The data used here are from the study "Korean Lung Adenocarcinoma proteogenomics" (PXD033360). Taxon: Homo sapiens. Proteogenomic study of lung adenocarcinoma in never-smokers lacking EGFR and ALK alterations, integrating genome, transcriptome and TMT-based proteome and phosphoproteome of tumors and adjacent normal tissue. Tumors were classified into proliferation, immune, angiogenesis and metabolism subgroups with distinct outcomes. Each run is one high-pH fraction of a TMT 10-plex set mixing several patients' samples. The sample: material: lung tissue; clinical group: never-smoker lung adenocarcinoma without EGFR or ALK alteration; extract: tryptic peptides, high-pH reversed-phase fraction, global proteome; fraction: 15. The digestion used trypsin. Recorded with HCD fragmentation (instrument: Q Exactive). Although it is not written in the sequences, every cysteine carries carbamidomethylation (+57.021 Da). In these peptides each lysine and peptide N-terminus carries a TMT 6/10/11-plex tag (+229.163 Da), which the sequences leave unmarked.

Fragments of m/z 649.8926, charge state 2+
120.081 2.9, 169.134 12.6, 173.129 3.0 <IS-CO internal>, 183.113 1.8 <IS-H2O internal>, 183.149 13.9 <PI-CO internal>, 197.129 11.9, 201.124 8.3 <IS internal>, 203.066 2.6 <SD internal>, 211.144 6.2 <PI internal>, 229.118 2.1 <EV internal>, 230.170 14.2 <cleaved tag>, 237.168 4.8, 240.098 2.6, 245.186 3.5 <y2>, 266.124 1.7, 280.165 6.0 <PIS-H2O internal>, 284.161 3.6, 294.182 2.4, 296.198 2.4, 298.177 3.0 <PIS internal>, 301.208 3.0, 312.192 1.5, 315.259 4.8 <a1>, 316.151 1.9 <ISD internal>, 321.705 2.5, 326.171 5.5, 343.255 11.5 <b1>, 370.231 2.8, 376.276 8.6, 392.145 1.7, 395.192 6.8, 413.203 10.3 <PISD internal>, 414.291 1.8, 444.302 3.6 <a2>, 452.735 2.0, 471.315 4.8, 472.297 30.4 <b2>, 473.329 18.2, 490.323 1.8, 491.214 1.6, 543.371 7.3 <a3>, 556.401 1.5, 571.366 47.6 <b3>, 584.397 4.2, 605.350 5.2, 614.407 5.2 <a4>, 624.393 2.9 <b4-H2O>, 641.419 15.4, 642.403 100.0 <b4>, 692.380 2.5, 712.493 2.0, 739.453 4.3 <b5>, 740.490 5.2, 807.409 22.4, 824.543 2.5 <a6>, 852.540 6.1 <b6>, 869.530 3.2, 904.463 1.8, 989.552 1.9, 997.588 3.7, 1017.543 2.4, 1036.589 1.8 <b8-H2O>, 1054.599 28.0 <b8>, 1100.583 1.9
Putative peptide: LEVAPISDII
Probability correct: 0.99
Could also be: -
Elemental formula: C57[13C]4H104N11[15N]O18
Error: +0.8 ppm
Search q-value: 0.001
Measured neutral mass: 1297.771 Da
Cleavage: one end was not made by the enzyme
Order not shown by the fragments: S7-D8